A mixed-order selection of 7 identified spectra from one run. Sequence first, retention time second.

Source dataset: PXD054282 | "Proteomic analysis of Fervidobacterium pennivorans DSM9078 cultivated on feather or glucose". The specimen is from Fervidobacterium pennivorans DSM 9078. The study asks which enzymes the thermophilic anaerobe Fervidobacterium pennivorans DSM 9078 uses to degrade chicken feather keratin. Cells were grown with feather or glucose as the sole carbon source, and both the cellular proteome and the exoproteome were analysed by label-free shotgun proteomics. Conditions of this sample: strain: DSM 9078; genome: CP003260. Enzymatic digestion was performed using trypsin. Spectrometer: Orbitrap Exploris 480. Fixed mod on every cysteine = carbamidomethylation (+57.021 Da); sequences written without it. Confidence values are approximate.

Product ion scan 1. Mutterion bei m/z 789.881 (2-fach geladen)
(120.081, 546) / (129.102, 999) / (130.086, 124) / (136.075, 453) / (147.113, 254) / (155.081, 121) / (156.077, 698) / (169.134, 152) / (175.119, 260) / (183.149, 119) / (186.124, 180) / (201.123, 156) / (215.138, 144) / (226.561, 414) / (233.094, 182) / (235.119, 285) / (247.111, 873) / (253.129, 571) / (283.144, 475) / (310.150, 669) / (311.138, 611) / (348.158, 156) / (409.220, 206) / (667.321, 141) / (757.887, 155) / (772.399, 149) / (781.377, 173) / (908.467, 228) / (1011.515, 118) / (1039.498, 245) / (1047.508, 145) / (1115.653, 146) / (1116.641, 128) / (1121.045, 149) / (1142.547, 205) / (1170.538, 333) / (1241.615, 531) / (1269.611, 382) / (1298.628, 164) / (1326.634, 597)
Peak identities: 156.077 -> y1+, 253.129 -> y2+, 310.150 -> y3+, 409.220 -> y4+, 667.321 -> b5+, 908.467 -> b7+, 1039.498 -> b8+, 1170.538 -> b9+, 1269.611 -> b10+, 1326.634 -> b11+, 235.119 -> y2-H2O+, 1142.547 -> a9+, 1241.615 -> a10+, 781.377 -> parent-NH3++, 120.081 -> Imm-F
Best hit: RFFSEIQMMVGPH
P(correct): 99%
Elution time: 75.7 minutes

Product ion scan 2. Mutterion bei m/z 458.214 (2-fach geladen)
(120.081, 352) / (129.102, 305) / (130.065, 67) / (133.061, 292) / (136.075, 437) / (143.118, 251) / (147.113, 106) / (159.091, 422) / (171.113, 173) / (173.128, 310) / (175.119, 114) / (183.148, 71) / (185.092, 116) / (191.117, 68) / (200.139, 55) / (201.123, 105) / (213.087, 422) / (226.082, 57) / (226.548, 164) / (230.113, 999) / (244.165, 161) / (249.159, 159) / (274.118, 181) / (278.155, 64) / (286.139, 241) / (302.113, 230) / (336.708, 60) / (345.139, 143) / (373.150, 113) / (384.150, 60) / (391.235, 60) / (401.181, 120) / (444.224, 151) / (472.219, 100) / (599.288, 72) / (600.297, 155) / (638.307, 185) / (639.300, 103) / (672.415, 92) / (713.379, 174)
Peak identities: 133.061 -> y1+, 230.113 -> y2+, 345.139 -> y3+, 171.113 -> b2+, 286.139 -> b3+, 472.219 -> b4+, 213.087 -> y2-NH3+, 143.118 -> a2+, 444.224 -> a4+, 274.118 -> int. DW-CO, 302.113 -> int. DW, 373.150 -> int. ADW, 401.181 -> int. DWV, 159.091 -> Imm-W
Best hit: VADWVDPN
P(correct): 99%
Elution time: 58.1 minutes

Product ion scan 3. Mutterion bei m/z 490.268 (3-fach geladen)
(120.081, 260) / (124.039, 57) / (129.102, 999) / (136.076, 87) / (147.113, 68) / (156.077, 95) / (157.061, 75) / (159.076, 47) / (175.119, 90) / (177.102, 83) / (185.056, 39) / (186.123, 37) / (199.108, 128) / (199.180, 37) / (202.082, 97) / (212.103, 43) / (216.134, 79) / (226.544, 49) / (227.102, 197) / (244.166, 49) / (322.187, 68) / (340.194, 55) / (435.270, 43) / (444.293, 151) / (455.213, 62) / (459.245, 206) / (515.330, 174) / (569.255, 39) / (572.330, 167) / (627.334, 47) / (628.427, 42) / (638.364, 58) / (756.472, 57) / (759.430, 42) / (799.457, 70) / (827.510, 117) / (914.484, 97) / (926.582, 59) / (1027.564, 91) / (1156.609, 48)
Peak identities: 156.077 -> y1+, 459.245 -> y3+, 572.330 -> y4+, 799.457 -> y6+, 914.484 -> y7+, 1027.564 -> y8+, 1156.609 -> y9+, 627.334 -> y10++, 216.134 -> b2+, 199.108 -> b2-NH3+, 455.213 -> int. PEID, 569.255 -> int. PEIDN, 120.081 -> Imm-F
Best hit: SKPEIDNLIFRH
P(correct): 99%
Elution time: 51.4 minutes

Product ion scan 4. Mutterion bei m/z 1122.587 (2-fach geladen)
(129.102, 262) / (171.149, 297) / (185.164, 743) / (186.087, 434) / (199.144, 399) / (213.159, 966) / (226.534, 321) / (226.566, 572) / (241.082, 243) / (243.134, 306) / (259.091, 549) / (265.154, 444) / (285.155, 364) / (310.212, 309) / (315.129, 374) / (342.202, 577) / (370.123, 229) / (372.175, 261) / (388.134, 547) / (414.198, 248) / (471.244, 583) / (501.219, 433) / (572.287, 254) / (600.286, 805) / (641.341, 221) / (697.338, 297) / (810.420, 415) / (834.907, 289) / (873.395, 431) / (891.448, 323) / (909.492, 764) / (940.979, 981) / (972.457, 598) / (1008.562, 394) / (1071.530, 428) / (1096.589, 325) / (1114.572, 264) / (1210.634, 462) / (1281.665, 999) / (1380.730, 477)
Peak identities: 265.154 -> y2+, 213.159 -> b2+, 342.202 -> b3+, 471.244 -> b4+, 600.286 -> b5+, 697.338 -> b6+, 810.420 -> b7+, 909.492 -> b8+, 1008.562 -> b9+, 1380.730 -> b12+, 940.979 -> b17++, 185.164 -> a2+, 171.149 -> int. VV-CO, 186.087 -> int. NA, 199.144 -> int. VV, 241.082 -> int. EE-H2O, 243.134 -> int. LE, 259.091 -> int. EE, 285.155 -> int. NAV, 310.212 -> int. PLV, 315.129 -> int. ENA, 370.123 -> int. EEE-H2O, 372.175 -> int. LEE, 388.134 -> int. EEE, 414.198 -> int. VENA, 501.219 -> int. LEEE
Best hit: VLEEEPLVVKDESVENAVVF
P(correct): 99%
Elution time: 89.6 minutes

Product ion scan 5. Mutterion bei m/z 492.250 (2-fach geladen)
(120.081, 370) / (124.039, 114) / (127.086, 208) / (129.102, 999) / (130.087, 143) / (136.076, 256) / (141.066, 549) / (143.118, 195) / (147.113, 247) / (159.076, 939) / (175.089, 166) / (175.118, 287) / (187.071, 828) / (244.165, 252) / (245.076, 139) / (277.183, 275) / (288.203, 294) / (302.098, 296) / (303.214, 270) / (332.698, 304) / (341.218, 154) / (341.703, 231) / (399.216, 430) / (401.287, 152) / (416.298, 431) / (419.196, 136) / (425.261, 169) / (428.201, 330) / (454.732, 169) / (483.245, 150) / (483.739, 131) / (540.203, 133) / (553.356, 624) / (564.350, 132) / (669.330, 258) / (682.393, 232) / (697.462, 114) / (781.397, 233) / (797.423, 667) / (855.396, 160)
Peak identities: 147.113 -> y1+, 303.214 -> y2+, 416.298 -> y3+, 553.356 -> y4+, 277.183 -> y4++, 682.393 -> y5+, 341.703 -> y5++, 797.423 -> y6+, 399.216 -> y6++, 187.071 -> b2+, 302.098 -> b3+, 419.196 -> b7++, 129.102 -> y1-H2O+, 130.087 -> y1-NH3+, 332.698 -> y5-H2O++, 454.732 -> y7-H2O++, 159.076 -> a2+, 483.245 -> parent-H2O++, 483.739 -> parent-NH3++, 245.076 -> int. ED
Best hit: GEDEHLRK
P(correct): 99%
Elution time: 51.2 minutes

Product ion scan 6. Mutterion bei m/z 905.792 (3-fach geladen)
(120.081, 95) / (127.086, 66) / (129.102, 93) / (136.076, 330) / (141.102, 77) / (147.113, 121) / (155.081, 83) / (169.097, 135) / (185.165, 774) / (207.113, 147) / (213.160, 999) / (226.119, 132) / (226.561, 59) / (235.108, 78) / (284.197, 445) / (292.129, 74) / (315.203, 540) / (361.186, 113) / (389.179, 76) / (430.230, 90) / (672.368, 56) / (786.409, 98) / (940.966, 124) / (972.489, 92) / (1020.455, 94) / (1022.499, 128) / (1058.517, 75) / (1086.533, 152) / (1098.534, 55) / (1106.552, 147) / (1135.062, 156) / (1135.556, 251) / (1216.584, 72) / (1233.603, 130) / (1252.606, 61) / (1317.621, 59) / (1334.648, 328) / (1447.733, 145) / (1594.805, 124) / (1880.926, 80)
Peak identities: 147.113 -> y1+, 315.203 -> y3+, 430.230 -> y4+, 786.409 -> y7+, 972.489 -> y8+, 1086.533 -> y9+, 1233.603 -> y10+, 1334.648 -> y11+, 1447.733 -> y12+, 1594.805 -> y13+, 1880.926 -> y16+, 940.966 -> y16++, 1022.499 -> y17++, 1106.552 -> y19++, 1135.062 -> y20++, 1216.584 -> y21++, 213.160 -> b2+, 284.197 -> b3+, 672.368 -> b7+, 129.102 -> y1-H2O+, 1317.621 -> y11-NH3+, 185.165 -> a2+, 127.086 -> int. GP-CO, 141.102 -> int. PA-CO, 155.081 -> int. GP, 169.097 -> int. PA, 207.113 -> int. AY-CO, 226.119 -> int. GPA, 235.108 -> int. AY, 292.129 -> int. AYG, 389.179 -> int. AYGP, 120.081 -> Imm-F, 136.076 -> Imm-Y, 1135.556 -> y20++ M+1
Best hit: VLAYGPAYGTQFITFNWNNKDPAK
P(correct): 99%
Elution time: 87.0 minutes

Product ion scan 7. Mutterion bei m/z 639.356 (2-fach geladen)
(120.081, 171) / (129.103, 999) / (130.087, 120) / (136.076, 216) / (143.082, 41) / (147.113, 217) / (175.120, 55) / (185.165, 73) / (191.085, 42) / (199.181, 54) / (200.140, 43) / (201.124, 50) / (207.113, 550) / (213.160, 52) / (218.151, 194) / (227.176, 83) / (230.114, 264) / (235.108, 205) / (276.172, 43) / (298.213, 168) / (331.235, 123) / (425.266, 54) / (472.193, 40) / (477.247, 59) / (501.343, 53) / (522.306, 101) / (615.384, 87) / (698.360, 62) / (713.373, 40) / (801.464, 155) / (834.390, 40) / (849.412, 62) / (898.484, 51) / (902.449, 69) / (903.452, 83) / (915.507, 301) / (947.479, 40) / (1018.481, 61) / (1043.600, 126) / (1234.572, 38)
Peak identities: 147.113 -> y1+, 218.151 -> y2+, 331.235 -> y3+, 501.343 -> y5+, 615.384 -> y6+, 801.464 -> y7+, 915.507 -> y8+, 1043.600 -> y9+, 522.306 -> y9++, 235.108 -> b2+, 477.247 -> b4+, 834.390 -> b7+, 947.479 -> b8+, 129.103 -> y1-H2O+, 130.087 -> y1-NH3+, 200.140 -> y2-H2O+, 201.124 -> y2-NH3+, 898.484 -> y8-NH3+, 207.113 -> a2+, 199.181 -> int. IL-CO, 227.176 -> int. IL, 276.172 -> int. FK, 298.213 -> int. ILA, 472.193 -> int. NWNG, 120.081 -> Imm-F
Best hit: SFKNWNGILAK
P(correct): 99%
Elution time: 68.2 minutes